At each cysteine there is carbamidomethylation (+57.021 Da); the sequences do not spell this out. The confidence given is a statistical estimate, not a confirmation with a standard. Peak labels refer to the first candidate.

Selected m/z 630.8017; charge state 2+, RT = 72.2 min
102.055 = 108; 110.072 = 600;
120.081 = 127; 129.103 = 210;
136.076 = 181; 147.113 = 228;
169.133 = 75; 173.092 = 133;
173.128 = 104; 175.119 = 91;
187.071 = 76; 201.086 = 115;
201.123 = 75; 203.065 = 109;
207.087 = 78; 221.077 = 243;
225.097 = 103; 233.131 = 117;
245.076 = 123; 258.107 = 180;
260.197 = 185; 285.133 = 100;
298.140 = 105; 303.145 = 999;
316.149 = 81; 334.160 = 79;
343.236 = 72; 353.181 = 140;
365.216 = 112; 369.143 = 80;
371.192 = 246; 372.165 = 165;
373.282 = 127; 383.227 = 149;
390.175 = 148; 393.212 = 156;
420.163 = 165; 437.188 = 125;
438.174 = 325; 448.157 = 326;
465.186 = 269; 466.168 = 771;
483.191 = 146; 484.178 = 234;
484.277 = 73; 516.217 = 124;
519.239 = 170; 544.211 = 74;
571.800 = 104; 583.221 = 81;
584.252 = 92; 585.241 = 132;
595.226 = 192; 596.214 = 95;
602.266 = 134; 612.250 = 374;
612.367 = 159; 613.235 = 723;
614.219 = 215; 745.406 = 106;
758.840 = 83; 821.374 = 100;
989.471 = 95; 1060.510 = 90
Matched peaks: 102.055 a1 | 129.103 y1-H2O | 147.113 y1 | 173.092 a2 | 201.086 b2 | 369.143 b4-H2O | 519.239 y4 | 745.406 y6 | 989.471 y8 | 1060.510 y9
Peptide: EAADELLDEQK
Conf.: probable
Elemental formula: C52H85N13O23
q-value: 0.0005
Protein: AP-3 complex subunit delta (APL5, Q08951)
Protein positions: 665-675
Taxon: Saccharomyces cerevisiae
Stretches of unproven order: E1-A2, D4-E5, D8-Q10

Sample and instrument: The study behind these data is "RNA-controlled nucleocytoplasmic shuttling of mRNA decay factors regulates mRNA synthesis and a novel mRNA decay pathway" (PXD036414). This one is from Saccharomyces cerevisiae. The study asks how nucleocytoplasmic shuttling of the yeast mRNA decay factor Xrn1, imported by the karyopherin Kap120 through two nuclear localization sequences, controls mRNA synthesis and decay. Proteomics runs profile the interactome of FLAG-tagged Xrn1 purified from yeast. Sample conditions: treatment: anti-FLAG pull-down (bait Xrn1-FLAG); extract: SDS-PAGE in-gel tryptic digest. Proteins were subjected to digestion with trypsin. Which instrument and fragmentation? Q Exactive and HCD.